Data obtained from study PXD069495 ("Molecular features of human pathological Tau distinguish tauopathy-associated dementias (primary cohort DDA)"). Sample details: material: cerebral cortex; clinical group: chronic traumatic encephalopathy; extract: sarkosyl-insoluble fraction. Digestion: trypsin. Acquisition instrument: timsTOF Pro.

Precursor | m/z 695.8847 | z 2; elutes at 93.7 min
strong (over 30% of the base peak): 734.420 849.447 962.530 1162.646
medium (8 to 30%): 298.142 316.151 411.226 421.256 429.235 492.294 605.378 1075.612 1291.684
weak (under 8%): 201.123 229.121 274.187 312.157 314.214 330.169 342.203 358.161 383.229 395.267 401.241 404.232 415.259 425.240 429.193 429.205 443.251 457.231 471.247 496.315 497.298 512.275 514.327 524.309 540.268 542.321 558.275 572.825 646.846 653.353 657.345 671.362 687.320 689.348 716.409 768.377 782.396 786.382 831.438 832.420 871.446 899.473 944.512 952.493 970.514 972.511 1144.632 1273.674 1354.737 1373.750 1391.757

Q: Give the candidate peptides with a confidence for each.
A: VESLLDELAFVR (confidence 99%)

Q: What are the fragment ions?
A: 274.187 [y2]; 421.256 [y3]; 492.294 [y4]; 605.378 [y5]; 734.420 [y6]; 849.447 [y7]; 962.530 [y8]; 1075.612 [y9]; 1162.646 [y10]; 1291.684 [y11]; 229.121 [b2]; 316.151 [b3]; 429.235 [b4]; 542.321 [b5]; 657.345 [b6]; 786.382 [b7]; 899.473 [b8]; 970.514 [b9]; 404.232 [y3-NH3]; 716.409 [y6-H2O]; 831.438 [y7-H2O]; 832.420 [y7-NH3]; 944.512 [y8-H2O]; 1144.632 [y10-H2O]; 572.825 [y10-H2O++]; 1273.674 [y11-H2O]; 298.142 [b3-H2O]; 411.226 [b4-H2O]; 524.309 [b5-H2O]; 768.377 [b7-H2O]; 952.493 [b9-H2O]; 201.123 [a2]; 401.241 [a4]; 514.327 [a5]; 312.157 [internal ESL-H2O]; 330.169 [internal ESL]; 342.203 [internal LLD]; 358.161 [internal LDE]; 443.251 [internal ESLL]; 471.247 [internal LLDE]

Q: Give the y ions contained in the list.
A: y2, y3, y4, y5, y6, y7, y8, y9, y10 and y11.

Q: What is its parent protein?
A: Alpha-internexin (INA, Q16352), residues 217 to 228.